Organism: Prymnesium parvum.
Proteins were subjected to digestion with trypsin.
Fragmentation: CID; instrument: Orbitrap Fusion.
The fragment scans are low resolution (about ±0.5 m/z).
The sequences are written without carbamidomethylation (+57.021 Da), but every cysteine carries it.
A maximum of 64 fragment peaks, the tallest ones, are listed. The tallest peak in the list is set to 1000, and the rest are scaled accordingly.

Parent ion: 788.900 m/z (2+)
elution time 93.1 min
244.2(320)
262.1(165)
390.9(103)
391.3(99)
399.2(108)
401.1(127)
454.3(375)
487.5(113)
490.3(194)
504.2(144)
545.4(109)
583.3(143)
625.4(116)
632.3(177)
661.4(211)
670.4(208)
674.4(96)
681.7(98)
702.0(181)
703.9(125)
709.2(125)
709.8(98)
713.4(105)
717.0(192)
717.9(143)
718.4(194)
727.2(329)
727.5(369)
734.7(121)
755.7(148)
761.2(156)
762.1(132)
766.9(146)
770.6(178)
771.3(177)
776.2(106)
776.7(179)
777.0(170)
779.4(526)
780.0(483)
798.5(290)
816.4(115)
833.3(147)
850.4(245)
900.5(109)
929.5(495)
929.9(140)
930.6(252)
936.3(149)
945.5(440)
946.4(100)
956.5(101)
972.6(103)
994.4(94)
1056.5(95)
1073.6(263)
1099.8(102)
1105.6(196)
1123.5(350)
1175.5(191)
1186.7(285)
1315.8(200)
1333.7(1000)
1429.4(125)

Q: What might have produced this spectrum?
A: NFELQFAGSEPIPK
ID confidence: high
Other candidates: none close

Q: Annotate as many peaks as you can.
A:
1333.7 → b12
779.4 → b6
780.0 → p-H2O++
945.5 → y9
454.3 → y4
727.5 → y7
1123.5 → b10
244.2 → y2
798.5 → y8
1186.7 → y11
1073.6 → y10
850.4 → b7
670.4 → y6
1315.8 → y12
632.3 → b5
262.1 → b2
504.2 → b4
583.3 → y5
946.4 → y9 isotope
391.3 → b3
994.4 → b9

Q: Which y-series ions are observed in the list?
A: y2, y4, y5, y6, y7, y8, y9, y10, y11 and y12.

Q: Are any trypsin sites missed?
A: The peptide contains none.

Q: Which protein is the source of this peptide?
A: Inositol 1,4,5-trisphosphate receptor (AB1Y20_010572, A0AB34IS99), residues 438 to 451.